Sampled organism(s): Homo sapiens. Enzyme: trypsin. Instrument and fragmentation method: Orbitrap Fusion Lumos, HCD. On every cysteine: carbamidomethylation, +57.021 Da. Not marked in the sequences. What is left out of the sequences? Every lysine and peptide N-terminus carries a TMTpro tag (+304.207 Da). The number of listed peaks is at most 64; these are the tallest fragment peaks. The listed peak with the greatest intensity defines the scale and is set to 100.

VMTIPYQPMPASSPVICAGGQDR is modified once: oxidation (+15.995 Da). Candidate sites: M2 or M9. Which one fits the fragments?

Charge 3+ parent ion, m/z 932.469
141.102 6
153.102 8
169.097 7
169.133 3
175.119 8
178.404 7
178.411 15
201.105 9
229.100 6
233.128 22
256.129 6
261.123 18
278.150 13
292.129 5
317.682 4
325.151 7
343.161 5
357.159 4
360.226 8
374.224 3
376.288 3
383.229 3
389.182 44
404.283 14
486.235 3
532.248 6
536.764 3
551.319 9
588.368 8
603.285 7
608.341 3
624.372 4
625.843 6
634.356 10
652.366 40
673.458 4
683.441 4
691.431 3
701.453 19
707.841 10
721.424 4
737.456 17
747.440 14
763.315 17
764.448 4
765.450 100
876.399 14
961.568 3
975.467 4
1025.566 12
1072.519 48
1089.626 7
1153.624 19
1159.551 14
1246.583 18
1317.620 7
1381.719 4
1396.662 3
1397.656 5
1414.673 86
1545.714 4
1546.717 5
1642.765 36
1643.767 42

The modified residue is M2: VM[Oxidation]TIPYQPMPASSPVICAGGQDR. The evidence from b3 at 652.366, b4 at 765.450 and y16 at 1642.765 fits M2 and not M9.

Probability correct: 0.99
Marked peaks: y1 +R = 175.12; y5 = 532.25; y6 +A = 603.29; y7 +C = 763.32; y8 +I = 876.40; y9 +V = 975.47; y10 +P = 1072.52; y10 2+ = 536.76; y11 +S = 1159.55; y12 +S = 1246.58; y13 +A = 1317.62; y14 +P = 1414.67; y14 2+ = 707.84; y15 +M = 1545.71; y16 +P = 1642.77; b1 +V = 404.28; b2 +M[Oxidation] = 551.32; b3 +T = 652.37; b4 +I = 765.45; b6 +PY = 1025.57; b7 +Q = 1153.62; b9 +PM = 1381.72; y14-H2O = 1396.66; y14-NH3 = 1397.66; b3-CH4SO = 588.37; b3-H2O = 634.36; b4-CH4SO = 701.45; b4-H2O = 747.44; b6-CH4SO = 961.57; b7-CH4SO = 1089.63; a1 = 376.29; a3 = 624.37; a4 = 737.46; internal PA-CO = 141.10; internal PA = 169.10; internal PM-CO = 201.11; internal PM = 229.10; internal PY-CO = 233.13; internal PAS = 256.13; internal PY = 261.12; internal YQ = 292.13; internal PASS = 343.16; internal QPM = 357.16; internal PYQ = 389.18; internal PYQP = 486.24; y15 M+1 = 1546.72; y16 M+1 = 1643.77